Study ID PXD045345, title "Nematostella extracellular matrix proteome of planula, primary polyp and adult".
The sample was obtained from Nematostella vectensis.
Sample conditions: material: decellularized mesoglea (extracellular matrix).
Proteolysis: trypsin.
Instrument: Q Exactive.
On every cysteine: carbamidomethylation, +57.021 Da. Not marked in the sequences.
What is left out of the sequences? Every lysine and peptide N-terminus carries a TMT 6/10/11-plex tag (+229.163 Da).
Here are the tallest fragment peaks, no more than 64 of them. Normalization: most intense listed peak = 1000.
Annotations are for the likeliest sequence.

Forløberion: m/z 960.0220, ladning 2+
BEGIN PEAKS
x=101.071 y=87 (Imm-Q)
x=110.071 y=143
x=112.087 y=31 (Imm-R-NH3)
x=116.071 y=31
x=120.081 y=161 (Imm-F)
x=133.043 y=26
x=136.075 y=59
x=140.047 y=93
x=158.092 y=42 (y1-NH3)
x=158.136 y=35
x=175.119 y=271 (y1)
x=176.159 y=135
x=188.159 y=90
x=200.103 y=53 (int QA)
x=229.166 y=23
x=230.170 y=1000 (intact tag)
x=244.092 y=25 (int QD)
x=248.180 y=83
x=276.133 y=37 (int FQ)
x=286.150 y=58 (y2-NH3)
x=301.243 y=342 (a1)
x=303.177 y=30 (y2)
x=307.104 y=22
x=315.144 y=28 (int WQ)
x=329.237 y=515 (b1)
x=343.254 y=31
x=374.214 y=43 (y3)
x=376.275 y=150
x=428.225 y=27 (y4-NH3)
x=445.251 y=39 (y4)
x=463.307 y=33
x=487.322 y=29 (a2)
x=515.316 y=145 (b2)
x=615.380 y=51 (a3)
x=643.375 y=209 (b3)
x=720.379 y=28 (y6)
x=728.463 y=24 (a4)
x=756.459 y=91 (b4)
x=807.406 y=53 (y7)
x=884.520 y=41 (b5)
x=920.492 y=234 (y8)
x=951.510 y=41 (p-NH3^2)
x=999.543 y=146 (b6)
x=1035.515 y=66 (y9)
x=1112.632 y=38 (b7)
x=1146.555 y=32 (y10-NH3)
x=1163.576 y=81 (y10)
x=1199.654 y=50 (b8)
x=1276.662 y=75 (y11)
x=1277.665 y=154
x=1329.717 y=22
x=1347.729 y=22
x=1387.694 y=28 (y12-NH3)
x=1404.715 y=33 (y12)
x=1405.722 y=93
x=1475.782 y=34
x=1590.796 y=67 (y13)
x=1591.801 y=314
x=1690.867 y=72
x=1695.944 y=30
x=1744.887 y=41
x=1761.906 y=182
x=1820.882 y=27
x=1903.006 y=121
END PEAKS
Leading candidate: VWQLQDLSFQAAQR (confident, 99%)
Modified residues: only the fixed ones
Explained intensity: 68%
Observed mass: 1918.029 Da
Order not fixed by the main ion series: F9-Q10